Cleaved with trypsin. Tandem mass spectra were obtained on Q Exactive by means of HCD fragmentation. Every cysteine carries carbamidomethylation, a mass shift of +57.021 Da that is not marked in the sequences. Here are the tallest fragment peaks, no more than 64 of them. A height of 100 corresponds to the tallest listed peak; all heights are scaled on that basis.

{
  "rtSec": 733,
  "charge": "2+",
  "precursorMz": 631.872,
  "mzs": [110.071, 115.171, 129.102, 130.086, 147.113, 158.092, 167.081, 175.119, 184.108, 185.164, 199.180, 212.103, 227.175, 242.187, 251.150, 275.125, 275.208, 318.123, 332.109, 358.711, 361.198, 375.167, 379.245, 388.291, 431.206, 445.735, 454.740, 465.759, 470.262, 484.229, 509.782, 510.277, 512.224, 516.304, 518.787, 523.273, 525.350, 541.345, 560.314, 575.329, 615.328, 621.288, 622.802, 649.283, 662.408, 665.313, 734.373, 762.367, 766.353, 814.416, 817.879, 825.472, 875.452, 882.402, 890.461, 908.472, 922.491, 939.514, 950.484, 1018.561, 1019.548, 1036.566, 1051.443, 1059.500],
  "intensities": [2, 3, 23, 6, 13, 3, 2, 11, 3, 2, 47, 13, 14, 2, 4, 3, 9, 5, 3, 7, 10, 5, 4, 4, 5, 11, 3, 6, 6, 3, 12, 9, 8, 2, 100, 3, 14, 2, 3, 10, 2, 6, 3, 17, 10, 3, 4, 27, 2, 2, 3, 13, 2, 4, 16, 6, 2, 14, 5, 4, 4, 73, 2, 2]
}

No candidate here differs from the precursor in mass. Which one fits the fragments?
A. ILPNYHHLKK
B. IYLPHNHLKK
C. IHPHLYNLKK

A, sequence ILPNYHHLKK. Matched b and y ion counts: 13 for A, 6 for B and 6 for C.

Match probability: 99%
Identified fragments: {"y8²⁺": 518.787, "y8": 1036.566, "a2": 199.180, "int. PNYHHL": 762.367, "y1-H2O": 129.102, "int. PNYHH": 649.283, "y4": 525.350, "y7": 939.514, "b2": 227.175, "int. PN": 212.103, "y6": 825.472, "y1": 147.113, "y5": 662.408, "y9²⁺": 575.329, "y8-NH3²⁺": 510.277, "y2": 275.208, "int. PNYH": 512.224, "y1-NH3": 130.086, "y7²⁺": 470.262, "int. PNY": 375.167, "y3": 388.291, "y8-NH3": 1019.548, "int. HLK": 379.245, "int. HL": 251.150, "int. PN-CO": 184.108, "int. HH": 275.125, "b7": 875.452, "int. LK": 242.187, "Imm-H": 110.071, "y7-NH3": 922.491, "int. HHLK": 516.304}